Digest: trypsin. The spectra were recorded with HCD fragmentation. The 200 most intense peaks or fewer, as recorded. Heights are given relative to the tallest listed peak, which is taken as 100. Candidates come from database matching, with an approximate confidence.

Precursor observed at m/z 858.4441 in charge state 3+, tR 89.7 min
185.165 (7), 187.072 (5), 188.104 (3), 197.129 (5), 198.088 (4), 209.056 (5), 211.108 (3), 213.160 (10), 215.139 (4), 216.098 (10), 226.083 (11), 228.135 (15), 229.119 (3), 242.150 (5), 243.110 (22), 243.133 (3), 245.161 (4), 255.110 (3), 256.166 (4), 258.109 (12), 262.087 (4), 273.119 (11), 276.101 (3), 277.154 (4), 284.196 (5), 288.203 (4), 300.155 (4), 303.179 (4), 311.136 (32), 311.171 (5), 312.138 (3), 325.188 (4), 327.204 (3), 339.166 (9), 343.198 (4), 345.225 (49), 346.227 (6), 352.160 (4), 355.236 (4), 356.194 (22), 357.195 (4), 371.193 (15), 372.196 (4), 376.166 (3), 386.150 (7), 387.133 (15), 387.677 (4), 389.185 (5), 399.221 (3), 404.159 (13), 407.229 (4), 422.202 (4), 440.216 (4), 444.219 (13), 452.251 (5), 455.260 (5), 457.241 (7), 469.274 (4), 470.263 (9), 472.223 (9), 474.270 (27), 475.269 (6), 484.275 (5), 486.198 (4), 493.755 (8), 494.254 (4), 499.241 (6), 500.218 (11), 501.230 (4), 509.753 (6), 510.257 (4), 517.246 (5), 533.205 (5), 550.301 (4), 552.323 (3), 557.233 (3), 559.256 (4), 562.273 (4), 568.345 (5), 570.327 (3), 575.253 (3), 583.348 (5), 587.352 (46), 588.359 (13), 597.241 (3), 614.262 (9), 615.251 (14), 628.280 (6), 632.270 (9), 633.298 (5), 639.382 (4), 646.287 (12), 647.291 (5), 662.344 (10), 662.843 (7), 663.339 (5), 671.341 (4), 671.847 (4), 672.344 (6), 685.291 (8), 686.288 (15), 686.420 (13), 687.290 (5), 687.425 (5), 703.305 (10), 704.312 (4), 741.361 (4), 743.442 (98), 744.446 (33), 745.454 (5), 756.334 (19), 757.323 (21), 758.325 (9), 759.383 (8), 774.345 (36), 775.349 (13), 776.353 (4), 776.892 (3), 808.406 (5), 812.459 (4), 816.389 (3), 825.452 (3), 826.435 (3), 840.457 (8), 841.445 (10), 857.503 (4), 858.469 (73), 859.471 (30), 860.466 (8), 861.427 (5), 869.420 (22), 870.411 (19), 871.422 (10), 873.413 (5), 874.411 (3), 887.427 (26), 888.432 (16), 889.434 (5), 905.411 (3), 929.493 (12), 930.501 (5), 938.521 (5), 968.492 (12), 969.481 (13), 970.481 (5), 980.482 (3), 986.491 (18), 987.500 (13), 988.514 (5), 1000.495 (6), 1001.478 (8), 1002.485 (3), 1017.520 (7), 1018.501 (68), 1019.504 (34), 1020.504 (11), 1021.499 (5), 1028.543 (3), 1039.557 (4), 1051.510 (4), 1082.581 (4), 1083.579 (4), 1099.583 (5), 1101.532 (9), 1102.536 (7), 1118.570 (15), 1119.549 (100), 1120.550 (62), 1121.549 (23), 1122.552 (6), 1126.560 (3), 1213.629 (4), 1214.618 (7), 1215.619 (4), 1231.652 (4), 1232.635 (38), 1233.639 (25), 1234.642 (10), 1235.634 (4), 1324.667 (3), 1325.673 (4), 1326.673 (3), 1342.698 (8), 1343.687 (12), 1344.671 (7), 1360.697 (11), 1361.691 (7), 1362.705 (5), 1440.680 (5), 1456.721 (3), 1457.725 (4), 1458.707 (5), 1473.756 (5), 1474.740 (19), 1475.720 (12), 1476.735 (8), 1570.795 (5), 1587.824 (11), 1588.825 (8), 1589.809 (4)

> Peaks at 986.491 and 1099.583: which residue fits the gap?
The gap is 113.092, which matches leucine or isoleucine (L/I), residue mass 113.084.

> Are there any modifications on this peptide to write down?
Yes, this peptide has carbamidomethylation on C16 and deamidation on N17.

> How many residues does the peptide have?
Number of residues: 24.

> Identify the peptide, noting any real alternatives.
QSGMIDAALVLNQLTC[+57.0215]N[+0.9840]GVLEGIR
Conf.: very high

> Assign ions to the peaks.
185.165: internal-LV-CO | 187.072: internal-DA | 188.104: a2 | 197.129: internal-LT-H2O | 198.088: b2-H2O | 213.160: internal-LV | 215.139: internal-LT | 216.098: b2 | 228.135: internal-LN | 229.119: internal-ID | 242.150: internal-QL | 243.110: internal-NQ | 243.133: internal-LE | 255.110: b3-H2O | 256.166: internal-AAL | 258.109: internal-DAA | 262.087: internal-TC[+57.0215] | 273.119: b3 | 276.101: internal-SGM | 284.196: internal-ALV | 288.203: y2 | 300.155: internal-IDA | 325.188: internal-QLT-H2O | 327.204: internal-VLN | 343.198: internal-QLT | 345.225: y3 | 346.227: y3 M+1 | 355.236: internal-AALV | 356.194: internal-LNQ | 357.195: internal-LNQ M+1 | 371.193: internal-IDAA | 372.196: internal-IDAA M+1 | 376.166: a4 | 386.150: b4-H2O | 387.133: b4-NH3 | 389.185: internal-SGMI | 404.159: b4 | 455.260: internal-VLNQ | 457.241: y4-NH3 | 474.270: y4 | 475.269: y4 M+1 | 499.241: b5-H2O | 500.218: b5-NH3 | 509.753: y9^2+ | 510.257: y9^2+ M+1 | 517.246: b5 | 570.327: y5-NH3 | 587.352: y5 | 588.359: y5 M+1 | 614.262: b6-H2O | 615.251: b6-NH3 | 632.270: b6 | 672.344: y12-NH3^2+ | 685.291: b7-H2O | 686.288: b7-NH3 | 686.420: y6 | 687.290: b7-NH3 M+1 | 687.425: y6 M+1 | 703.305: b7 | 704.312: b7 M+1 | 743.442: y7 | 744.446: y7 M+1 | 745.454: y7 M+2 | 756.334: b8-H2O | 757.323: b8-NH3 | 758.325: b8-NH3 M+1 | 774.345: b8 | 775.349: b8 M+1 | 776.353: b8 M+2 | 840.457: y8-H2O | 841.445: y8-NH3 | 869.420: b9-H2O | 870.411: b9-NH3 | 871.422: b9-NH3 M+1 | 887.427: b9 | 888.432: b9 M+1 | 889.434: b9 M+2 | 968.492: b10-H2O | 969.481: b10-NH3 | 970.481: b10-NH3 M+1 | 986.491: b10 | 987.500: b10 M+1 | 1000.495: y9-H2O | 1001.478: y9-NH3 | 1002.485: y9-NH3 M+1 | 1018.501: y9 | 1019.504: y9 M+1 | 1020.504: y9 M+2 | 1021.499: y9 M+3 | 1099.583: b11 | 1101.532: y10-H2O | 1102.536: y10-H2O M+1 | 1119.549: y10 | 1120.550: y10 M+1 | 1121.549: y10 M+2 | 1122.552: y10 M+3 | 1213.629: b12 | 1214.618: y11-H2O | 1215.619: y11-H2O M+1 | 1232.635: y11 | 1233.639: y11 M+1 | 1234.642: y11 M+2 | 1324.667: b13-NH3 | 1325.673: b13-NH3 M+1 | 1326.673: b13-NH3 M+2 | 1342.698: y12-H2O | 1360.697: y12 | 1361.691: y12 M+1 | 1362.705: y12 M+2 | 1456.721: y13-H2O | 1457.725: y13-NH3 | 1474.740: y13 | 1570.795: y14-NH3 | 1587.824: y14 | 1588.825: y14 M+1

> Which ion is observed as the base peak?
The m/z 1119.549 peak is y10, meaning the last 10 residues (TCNGVLEGIR), charge 1+.

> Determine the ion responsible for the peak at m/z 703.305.
The peak at m/z 703.305 is the ion b7, which here means the first 7 residues (QSGMIDA), charge 1+.

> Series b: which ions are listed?
b2, b3, b4, b5, b6, b7, b8, b9, b10, b11 and b12.